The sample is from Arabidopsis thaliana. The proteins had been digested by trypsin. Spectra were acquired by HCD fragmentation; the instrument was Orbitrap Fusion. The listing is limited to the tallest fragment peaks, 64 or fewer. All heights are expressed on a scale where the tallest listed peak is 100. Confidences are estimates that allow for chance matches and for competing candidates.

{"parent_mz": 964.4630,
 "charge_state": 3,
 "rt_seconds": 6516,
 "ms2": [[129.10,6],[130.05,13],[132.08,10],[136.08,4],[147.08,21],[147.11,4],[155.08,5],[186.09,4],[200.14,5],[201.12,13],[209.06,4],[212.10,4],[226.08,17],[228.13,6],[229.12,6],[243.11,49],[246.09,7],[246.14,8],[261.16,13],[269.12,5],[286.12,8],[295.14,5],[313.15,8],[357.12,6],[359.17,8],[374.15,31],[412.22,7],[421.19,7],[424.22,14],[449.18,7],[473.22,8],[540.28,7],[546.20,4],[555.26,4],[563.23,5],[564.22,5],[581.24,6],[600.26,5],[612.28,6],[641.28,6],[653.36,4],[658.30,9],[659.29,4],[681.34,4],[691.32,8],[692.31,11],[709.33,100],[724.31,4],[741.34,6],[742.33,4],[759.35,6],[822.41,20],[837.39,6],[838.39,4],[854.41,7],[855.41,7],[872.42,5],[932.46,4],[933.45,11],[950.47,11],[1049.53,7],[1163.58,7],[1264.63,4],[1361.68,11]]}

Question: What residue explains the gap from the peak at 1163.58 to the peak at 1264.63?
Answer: The observed gap, 101.05, agrees with the residue mass of threonine (T), 101.05.

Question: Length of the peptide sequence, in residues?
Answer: Length: 26 residues.

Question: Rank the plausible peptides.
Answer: NQMVNATLMNIADNPTNVQLPGMYNK, 99%

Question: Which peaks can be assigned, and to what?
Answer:
mz,ion
709.33,y6
243.11,b2
374.15,b3
822.41,y7
226.08,b2-NH3
424.22,y3
261.16,y2
692.31,y6-NH3
933.45,y8-NH3
950.47,y8
1361.68,y12
658.30,b6
473.22,b4
286.12,PGM internal
359.17,QMV internal
313.15,NPT internal
412.22,PTNV internal
246.09,MN internal
1163.58,y10
449.18,PGMY internal
540.28,PTNVQ internal
854.41,b8-H2O
1049.53,y9
855.41,b8-NH3
129.10,y1-H2O
357.12,b3-NH3
612.28,y5
741.34,b7-H2O
228.13,NI internal
759.35,b7
641.28,b6-NH3
155.08,PG internal
563.23,PGMYN internal
872.42,b8
200.14,NI-CO internal
295.14,NPT-H2O internal
212.10,NP internal
742.33,b7-NH3
136.08,imm(Y)
681.34,y12²⁺
186.09,NA internal
653.36,PTNVQL internal
555.26,y4
147.11,y1
1264.63,y11

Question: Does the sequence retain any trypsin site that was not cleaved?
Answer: Zero.

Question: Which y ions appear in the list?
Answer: y1, y2, y3, y4, y5, y6, y7, y8, y9, y10, y11 and y12.